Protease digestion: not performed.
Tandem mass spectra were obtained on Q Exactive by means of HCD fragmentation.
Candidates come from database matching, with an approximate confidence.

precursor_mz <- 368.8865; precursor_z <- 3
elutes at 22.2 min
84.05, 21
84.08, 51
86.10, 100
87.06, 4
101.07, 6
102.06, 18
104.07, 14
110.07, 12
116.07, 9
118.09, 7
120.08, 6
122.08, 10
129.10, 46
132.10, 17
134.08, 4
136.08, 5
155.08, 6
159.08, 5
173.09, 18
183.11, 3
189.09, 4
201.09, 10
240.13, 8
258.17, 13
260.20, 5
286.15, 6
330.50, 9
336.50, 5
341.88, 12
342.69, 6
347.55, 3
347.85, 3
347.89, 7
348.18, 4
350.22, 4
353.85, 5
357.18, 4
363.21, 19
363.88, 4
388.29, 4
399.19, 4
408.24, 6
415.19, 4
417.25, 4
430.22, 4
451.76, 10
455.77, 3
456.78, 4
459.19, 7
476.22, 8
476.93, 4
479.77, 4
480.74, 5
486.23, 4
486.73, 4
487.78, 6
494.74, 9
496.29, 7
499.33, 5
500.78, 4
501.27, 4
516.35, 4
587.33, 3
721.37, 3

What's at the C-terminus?
That is leucine or isoleucine (L/I).

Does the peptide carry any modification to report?
Yes. To report: oxidation on M3.

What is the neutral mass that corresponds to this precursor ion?
It is 1103.638 Da, since (m/z − 1.00728) × 3 gives that value.

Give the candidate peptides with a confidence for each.
1) KEM[Oxidation]ALQKKL [99%]

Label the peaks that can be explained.
132.10: y1; 260.20: y2; 388.29: y3; 516.35: y4; 476.22: b4; 499.33: y4-NH3; 479.77: y8-H2O 2+; 240.13: b2-H2O; 459.19: b4-NH3; 286.15: b5-H2O 2+; 347.55: p-CH4SO 3+; 363.21: p-NH3 3+; 84.05: imm. E-H2O; 84.08: imm. K-NH3; 86.10: imm. L/I; 101.07: imm. Q; 102.06: imm. E

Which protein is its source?
Transport and Golgi organization protein 1 homolog (MIA3, Q5JRA6), residues 1530 to 1538.

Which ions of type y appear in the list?
y1, y2, y3 and y4.

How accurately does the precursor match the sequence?
The mass error is +0.4 ppm, as the calculated m/z is 368.8864.

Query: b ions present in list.
b4.